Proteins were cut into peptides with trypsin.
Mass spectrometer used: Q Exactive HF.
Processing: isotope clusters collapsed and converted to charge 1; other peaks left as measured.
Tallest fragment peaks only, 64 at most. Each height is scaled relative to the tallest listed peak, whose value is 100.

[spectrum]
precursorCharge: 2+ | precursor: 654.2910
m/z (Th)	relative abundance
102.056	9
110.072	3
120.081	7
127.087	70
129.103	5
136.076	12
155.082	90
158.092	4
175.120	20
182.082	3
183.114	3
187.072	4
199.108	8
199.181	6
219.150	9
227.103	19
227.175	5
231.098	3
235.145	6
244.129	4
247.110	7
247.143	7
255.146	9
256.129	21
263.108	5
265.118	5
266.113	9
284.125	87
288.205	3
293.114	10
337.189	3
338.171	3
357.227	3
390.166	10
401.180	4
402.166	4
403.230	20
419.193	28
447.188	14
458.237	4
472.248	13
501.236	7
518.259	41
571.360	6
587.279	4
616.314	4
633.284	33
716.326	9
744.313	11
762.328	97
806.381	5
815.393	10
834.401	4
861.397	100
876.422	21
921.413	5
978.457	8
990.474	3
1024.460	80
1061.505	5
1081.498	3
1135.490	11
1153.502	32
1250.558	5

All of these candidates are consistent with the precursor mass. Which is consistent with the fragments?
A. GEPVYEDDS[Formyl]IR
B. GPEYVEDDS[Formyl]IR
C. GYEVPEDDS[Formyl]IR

B, that is, GPEYVEDDS[Formyl]IR.

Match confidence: 90%
Matched peaks: 175.12 y1 +R | 288.21 y2 +I | 403.23 y3 +S[Formyl] | 518.26 y4 +D | 633.28 y5 +D | 762.33 y6 +E | 861.40 y7 +V | 1024.46 y8 +Y | 1153.50 y9 +E | 1250.56 y10 +P | 155.08 b2 +GP | 284.13 b3 +E | 447.19 b4 +Y | 158.09 y1-17 | 501.24 y4-17 | 744.31 y6-18 | 1135.49 y9-18 | 266.11 b3-18 | 127.09 a2 | 256.13 a3 | 419.19 a4 | 199.11 int. PE-28 | 227.10 int. PE | 265.12 int. EY-28 | 293.11 int. EY | 390.17 int. PEY | 102.06 Imm-E | 136.08 Imm-Y